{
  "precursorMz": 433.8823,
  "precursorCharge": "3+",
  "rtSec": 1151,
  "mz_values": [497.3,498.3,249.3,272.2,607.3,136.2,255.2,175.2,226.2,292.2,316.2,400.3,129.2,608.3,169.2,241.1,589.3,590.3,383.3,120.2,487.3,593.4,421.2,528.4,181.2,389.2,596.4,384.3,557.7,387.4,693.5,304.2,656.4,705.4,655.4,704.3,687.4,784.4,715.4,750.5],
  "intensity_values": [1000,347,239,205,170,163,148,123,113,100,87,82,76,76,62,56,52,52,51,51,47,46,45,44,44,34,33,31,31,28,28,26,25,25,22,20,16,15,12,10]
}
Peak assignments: 175.2 (y1 +R); 272.2 (y2 +P); 400.3 (y3 +Q); 497.3 (y4 +P); 249.3 (y4^2); 596.4 (y5 +V); 693.5 (y6 +P); 750.5 (y7 +G); 292.2 (b2 +YQ); 421.2 (b3 +E); 607.3 (b5 +EG); 304.2 (b5^2); 704.3 (b6 +P); 255.2 (y2-NH3); 383.3 (y3-NH3); 589.3 (b5-H2O); 136.2 (immonium Y); 498.3 (y4+i); 608.3 (b5+i)
Proposed sequence: YQEEGPVPQPR
Probability: 99%
Formula: C57H86N16O19; Calculated mass: 1298.6255 Da; Precursor mass error: -0.3 ppm; Bonds covered: 9 of 10; Protein: Tight junction protein 2 (Tjp2, Q9Z0U1); Residues: 459-469; Measured neutral mass: 1298.625 Da

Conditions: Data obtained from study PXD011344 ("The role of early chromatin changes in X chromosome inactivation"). Species of origin: Mus musculus. Conditions of this sample: strain: TX1072 female embryonic stem cell line or derived clone; material: embryonic stem cell nuclear extract; extract: anti-FLAG immunoprecipitation, on-bead digest. Digestion of the proteins employed trypsin. Note that the data were acquired on Orbitrap Fusion with HCD fragmentation. Expect fragment mass errors of up to 0.5 m/z.